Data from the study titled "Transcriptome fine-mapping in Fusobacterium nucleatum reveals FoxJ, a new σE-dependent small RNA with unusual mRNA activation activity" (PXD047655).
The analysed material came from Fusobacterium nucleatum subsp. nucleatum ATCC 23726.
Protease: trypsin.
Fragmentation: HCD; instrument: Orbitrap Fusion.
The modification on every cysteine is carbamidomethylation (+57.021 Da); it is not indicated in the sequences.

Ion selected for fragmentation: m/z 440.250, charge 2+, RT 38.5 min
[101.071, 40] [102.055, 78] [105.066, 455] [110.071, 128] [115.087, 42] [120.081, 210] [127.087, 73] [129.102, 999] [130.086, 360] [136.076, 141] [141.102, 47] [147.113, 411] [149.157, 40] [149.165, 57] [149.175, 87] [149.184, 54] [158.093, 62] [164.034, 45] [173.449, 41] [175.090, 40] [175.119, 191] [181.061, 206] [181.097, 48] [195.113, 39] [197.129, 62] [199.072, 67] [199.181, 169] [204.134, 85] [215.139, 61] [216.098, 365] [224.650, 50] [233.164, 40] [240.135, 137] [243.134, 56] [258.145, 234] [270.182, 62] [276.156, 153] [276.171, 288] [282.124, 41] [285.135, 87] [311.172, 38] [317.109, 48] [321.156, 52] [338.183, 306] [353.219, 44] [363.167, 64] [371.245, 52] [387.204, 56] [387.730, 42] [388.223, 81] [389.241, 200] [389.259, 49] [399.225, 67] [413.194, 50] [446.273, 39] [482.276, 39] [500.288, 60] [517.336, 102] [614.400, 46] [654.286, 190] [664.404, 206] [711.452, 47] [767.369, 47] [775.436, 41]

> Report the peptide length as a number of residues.
Residues: 7.

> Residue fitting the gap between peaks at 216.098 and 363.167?
The gap comes to 147.069. The residue that fits is phenylalanine (F), residue mass 147.068.

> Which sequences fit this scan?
{"SQFKIEK": "99%"}

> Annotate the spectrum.
* 101.071 = Q immonium
* 102.055 = E immonium
* 120.081 = F immonium
* 129.102 = y1-H2O
* 130.086 = y1-NH3
* 147.113 = y1
* 199.072 = b2-NH3
* 216.098 = b2
* 258.145 = y2-H2O
* 276.156 = y2
* 363.167 = b3
* 387.730 = y6-H2O++
* 388.223 = y6-NH3++
* 389.241 = y3
* 517.336 = y4
* 664.404 = y5
* 775.436 = y6-NH3

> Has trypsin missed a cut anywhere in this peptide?
Count: 1. Location: after K4.

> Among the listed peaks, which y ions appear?
y1, y2, y3, y4 and y5.

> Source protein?
Transcriptional regulator, MarR family (HMPREF0397_0330, D5RAU5), residues 197 to 203.